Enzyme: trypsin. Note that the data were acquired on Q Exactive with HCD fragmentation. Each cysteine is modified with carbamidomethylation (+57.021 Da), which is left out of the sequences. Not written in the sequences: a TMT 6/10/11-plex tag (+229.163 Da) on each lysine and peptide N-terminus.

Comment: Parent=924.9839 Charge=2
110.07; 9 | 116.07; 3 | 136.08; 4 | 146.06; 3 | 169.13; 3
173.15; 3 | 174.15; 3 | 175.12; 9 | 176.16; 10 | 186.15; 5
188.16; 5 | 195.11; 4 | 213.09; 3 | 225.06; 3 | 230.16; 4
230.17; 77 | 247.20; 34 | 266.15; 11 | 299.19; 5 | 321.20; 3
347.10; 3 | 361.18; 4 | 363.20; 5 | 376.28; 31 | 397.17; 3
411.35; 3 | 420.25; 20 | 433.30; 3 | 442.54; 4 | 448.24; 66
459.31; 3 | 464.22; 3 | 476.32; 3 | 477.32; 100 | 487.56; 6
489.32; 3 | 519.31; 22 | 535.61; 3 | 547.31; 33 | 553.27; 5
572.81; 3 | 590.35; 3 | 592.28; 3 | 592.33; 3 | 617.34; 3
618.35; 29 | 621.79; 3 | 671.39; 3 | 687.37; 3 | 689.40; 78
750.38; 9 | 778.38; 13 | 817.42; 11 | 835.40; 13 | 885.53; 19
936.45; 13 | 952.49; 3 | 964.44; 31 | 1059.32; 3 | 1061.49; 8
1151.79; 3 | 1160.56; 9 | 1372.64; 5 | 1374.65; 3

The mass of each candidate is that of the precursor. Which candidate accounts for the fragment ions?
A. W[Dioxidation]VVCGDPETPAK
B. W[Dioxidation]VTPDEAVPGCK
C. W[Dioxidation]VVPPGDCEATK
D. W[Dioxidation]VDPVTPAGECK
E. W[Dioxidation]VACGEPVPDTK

The answer is W[Dioxidation]VACGEPVPDTK, option E. How many b and y ions does each candidate match? 3 for A, 3 for B, 5 for C, 3 for D and 13 for E.

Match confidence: fairly high
Fragment ions:
213.09,internal-PD
230.17,whole tag
347.10,internal-CGE
376.28,y1
420.25,a1
448.24,b1
459.31,y2-H2O
477.32,y2
519.31,a2
547.31,b2
590.35,a3
618.35,b3
671.39,y4-H2O
689.40,y4
750.38,a4
778.38,b4
835.40,b5
885.53,y6
936.45,a6
964.44,b6
1061.49,b7
1160.56,b8
1372.64,b10